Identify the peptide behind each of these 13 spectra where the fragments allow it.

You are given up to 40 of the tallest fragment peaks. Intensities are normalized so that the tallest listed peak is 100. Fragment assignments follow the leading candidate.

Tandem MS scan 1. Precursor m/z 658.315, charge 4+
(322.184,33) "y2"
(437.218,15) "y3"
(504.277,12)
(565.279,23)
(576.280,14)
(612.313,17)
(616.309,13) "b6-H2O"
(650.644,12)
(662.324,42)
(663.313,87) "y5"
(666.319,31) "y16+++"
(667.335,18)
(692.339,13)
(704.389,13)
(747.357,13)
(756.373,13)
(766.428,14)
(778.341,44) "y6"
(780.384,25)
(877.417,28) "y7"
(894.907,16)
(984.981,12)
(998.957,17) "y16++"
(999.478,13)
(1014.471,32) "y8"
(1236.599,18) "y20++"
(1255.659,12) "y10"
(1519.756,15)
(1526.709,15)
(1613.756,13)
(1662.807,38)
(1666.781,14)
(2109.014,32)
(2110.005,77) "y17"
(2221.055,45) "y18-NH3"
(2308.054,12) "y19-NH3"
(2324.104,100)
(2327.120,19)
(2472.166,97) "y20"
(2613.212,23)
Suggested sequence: GTFSQLSELHC[Carbamidomethyl]DKLHVDPEN[Deamidated]FR (prob. 0.90)
Intensity explained: 51%; Bond coverage: 10 of 21; Residues the ladder does not order: G1-T2, F3-Q5, S7-D12, K13-L14, P18-E19, F21-R22

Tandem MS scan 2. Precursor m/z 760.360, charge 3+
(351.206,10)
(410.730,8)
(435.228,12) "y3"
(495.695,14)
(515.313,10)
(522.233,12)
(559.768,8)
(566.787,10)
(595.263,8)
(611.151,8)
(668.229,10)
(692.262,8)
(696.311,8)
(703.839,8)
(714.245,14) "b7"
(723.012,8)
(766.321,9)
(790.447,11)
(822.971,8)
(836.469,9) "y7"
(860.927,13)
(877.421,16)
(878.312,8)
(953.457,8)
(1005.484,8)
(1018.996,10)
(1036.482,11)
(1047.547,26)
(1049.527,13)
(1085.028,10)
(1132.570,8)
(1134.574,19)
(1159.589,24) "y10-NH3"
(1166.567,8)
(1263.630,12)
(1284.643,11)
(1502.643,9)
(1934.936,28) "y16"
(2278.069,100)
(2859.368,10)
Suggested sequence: GGETSEMYLIQPDSSVKPYR, carrying a sodium ion in place of a proton (+21.982 Da) at an undetermined site (prob. 0.40); something unlisted (prob. 0.60)

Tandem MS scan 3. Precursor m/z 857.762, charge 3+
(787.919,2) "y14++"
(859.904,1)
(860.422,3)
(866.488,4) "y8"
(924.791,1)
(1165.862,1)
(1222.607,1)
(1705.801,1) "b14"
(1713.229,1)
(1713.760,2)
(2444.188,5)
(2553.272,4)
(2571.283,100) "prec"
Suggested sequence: KPVDEYKDC[Carbamidomethyl]HLAQVPSHTVVAR and a sodium ion in place of a proton (+21.982 Da), position not fixed by the fragments (prob. 0.40); something unlisted (prob. 0.60)

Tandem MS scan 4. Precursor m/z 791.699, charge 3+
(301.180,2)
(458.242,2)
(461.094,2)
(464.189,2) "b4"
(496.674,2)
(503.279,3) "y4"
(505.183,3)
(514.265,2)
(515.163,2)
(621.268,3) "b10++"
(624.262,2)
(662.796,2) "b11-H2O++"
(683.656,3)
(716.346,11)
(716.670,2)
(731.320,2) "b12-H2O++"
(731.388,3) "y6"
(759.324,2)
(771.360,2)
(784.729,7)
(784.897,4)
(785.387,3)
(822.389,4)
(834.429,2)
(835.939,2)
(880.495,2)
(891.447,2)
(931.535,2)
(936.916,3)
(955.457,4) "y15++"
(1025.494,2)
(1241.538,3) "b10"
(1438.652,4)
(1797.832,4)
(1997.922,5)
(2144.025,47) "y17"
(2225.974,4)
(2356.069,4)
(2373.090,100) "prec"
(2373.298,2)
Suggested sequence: NDPHLC[Carbamidomethyl]DFIETHYLN[Deamidated]EQVK (prob. 0.55); something unlisted (prob. 0.45)

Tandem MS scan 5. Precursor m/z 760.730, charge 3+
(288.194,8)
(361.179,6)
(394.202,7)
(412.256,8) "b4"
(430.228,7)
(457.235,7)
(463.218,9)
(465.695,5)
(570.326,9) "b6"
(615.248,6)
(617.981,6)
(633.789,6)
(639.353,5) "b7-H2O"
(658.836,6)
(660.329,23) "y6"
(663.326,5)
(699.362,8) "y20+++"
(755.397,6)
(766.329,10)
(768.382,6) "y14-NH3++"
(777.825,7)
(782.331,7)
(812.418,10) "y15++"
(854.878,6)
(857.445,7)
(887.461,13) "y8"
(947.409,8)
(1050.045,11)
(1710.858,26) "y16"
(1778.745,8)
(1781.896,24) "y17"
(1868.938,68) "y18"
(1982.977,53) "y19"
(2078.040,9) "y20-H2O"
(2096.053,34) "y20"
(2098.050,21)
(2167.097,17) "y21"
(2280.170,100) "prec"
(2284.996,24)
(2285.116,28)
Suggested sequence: LALNSASAIGC[Carbamidomethyl]HVVNIGAEDLR (prob. 0.90)
Intensity explained: 65%; Bond coverage: 9 of 21; Cleavage: one end was not made by the enzyme; Residues the ladder does not order: A8-V14, N15-I16, G17-R22

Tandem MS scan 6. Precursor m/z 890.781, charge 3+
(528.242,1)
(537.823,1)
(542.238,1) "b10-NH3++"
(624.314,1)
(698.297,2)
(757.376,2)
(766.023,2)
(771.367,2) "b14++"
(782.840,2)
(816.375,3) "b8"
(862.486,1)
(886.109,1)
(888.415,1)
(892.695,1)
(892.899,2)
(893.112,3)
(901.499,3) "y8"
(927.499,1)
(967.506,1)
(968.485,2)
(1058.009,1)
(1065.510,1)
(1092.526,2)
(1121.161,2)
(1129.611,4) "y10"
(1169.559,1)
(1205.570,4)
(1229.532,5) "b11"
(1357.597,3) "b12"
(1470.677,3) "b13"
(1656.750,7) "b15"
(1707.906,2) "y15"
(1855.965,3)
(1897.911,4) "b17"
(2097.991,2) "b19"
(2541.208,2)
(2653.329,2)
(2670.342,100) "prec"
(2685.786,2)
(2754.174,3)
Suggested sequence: KLEGDASDFHEQIADLQAQ[Deamidated]IAELK (prob. 0.55); KLEGDASDFHEQIADLQ[Deamidated]AQIAELK (prob. 0.30); something unlisted (prob. 0.15)
The site of the modification is ambiguous.

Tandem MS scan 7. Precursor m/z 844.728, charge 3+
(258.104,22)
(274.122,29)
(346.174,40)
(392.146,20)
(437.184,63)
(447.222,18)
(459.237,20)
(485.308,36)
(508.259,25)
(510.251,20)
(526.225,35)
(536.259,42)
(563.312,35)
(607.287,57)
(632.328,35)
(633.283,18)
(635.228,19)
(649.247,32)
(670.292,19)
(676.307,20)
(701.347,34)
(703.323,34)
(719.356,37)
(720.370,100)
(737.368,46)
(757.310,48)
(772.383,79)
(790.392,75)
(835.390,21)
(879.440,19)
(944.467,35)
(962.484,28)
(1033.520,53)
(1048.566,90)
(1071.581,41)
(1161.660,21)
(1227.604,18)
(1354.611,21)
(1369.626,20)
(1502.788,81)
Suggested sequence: no reliable match

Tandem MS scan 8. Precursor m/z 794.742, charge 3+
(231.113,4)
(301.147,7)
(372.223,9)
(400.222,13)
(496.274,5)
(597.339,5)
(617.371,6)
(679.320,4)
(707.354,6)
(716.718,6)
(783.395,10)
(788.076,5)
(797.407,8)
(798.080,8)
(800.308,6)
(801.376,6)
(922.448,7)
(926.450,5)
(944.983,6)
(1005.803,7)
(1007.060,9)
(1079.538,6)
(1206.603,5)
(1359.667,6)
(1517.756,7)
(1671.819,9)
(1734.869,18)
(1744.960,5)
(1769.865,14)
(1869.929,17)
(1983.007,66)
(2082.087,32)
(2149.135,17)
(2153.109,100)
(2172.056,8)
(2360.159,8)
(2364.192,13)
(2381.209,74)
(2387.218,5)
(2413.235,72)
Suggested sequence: no reliable match

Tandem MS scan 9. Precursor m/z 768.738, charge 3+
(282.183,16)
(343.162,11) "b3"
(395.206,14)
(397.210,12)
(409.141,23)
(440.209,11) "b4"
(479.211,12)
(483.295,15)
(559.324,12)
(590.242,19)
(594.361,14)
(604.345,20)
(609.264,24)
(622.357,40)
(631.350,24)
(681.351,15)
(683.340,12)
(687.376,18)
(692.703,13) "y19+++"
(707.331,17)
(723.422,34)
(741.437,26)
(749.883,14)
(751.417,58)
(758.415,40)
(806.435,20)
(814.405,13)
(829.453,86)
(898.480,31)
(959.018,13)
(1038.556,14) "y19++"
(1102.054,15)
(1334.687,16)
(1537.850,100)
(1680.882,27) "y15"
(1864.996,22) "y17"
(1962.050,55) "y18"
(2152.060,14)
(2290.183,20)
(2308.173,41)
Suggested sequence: IDNPALADIYTEHAHQVVVAK (prob. 0.45); something unlisted (prob. 0.55)

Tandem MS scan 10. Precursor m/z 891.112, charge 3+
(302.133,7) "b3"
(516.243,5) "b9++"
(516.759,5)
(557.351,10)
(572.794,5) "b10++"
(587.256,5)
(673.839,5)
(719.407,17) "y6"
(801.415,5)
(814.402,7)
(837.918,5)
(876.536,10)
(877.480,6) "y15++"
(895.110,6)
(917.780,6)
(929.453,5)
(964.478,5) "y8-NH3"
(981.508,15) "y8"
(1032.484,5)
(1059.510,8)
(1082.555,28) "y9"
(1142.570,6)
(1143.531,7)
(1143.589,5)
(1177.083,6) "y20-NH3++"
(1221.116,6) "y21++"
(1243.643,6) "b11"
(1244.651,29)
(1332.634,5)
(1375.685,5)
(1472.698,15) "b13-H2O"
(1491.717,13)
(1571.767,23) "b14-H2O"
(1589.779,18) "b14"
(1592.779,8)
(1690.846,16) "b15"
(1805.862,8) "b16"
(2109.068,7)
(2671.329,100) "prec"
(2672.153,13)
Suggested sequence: TEALN[Deamidated]HHNLLVC[Carbamidomethyl]SVTDFYPAQIK (prob. 0.45); TEALNHHN[Deamidated]LLVC[Carbamidomethyl]SVTDFYPAQIK (prob. 0.40); something unlisted (prob. 0.15)
The site of the modification is ambiguous.

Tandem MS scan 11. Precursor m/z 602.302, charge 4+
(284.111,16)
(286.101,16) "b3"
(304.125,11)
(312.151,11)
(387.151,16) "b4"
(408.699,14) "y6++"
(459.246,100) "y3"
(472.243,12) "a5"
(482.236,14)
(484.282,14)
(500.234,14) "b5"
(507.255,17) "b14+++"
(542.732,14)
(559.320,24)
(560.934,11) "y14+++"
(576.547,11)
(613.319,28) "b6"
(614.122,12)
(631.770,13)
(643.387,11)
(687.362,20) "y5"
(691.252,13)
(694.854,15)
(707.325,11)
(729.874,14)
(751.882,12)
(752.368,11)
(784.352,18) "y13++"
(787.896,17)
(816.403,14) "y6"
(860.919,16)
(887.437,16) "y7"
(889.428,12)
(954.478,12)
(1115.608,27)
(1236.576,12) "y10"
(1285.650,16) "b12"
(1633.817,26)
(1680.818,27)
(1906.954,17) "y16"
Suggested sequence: [Delta:H(2)C(2)]-SGDTLLLLHHGDFSAEEVFHR (prob. 0.90)
Intensity explained: 49%; Bond coverage: 12 of 20; Residues the ladder does not order: S1-D3, H9-G11, F13-S14, E17-V18, F19-R21

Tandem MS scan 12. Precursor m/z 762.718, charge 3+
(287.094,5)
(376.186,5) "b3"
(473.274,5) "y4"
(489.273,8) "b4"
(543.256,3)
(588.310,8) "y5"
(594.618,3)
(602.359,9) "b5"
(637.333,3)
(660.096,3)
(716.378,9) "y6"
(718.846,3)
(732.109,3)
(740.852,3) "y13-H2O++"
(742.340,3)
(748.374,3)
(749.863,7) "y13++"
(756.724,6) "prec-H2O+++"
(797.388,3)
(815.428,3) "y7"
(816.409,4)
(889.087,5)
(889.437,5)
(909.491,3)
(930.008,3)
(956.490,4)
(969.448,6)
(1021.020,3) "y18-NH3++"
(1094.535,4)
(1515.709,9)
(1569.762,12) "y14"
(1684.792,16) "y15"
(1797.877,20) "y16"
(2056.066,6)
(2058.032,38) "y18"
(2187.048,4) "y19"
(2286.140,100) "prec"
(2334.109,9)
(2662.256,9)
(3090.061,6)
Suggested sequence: VEFLLN[Deamidated]AHSSKDEVQN[Deamidated]AVQR (prob. 0.95)
Intensity explained: 71%; Bond coverage: 11 of 19; Residues the ladder does not order: H8-E13, A17-R20

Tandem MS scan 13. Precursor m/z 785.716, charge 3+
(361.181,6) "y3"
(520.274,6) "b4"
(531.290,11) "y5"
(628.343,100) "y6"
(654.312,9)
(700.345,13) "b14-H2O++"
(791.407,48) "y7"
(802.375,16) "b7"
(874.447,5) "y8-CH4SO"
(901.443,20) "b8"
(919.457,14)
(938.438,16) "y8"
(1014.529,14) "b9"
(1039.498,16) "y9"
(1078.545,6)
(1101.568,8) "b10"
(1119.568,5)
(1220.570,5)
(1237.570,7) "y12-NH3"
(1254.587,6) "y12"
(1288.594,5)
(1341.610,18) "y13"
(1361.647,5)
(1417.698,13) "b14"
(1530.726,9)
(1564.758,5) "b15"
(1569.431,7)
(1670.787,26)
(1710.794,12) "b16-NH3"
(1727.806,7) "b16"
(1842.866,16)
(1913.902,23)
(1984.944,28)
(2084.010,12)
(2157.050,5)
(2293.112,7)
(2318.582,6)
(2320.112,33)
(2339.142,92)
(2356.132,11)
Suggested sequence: KDLYAN[Ammonia-loss]NVLSGGTTM[Oxidation]YPGIADR (prob. 0.35); KDLYANN[Ammonia-loss]VLSGGTTM[Oxidation]YPGIADR (prob. 0.35); something unlisted (prob. 0.30)
The site of the modification is ambiguous.

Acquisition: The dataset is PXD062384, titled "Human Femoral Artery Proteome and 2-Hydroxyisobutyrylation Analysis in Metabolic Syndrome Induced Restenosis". The sample derives from Homo sapiens. enzyme=trypsin. The mass spectrometer used for acquisition was timsTOF Pro. Peaks come from MaxQuant's processed lists, in which most multiply charged fragments are given as 1+.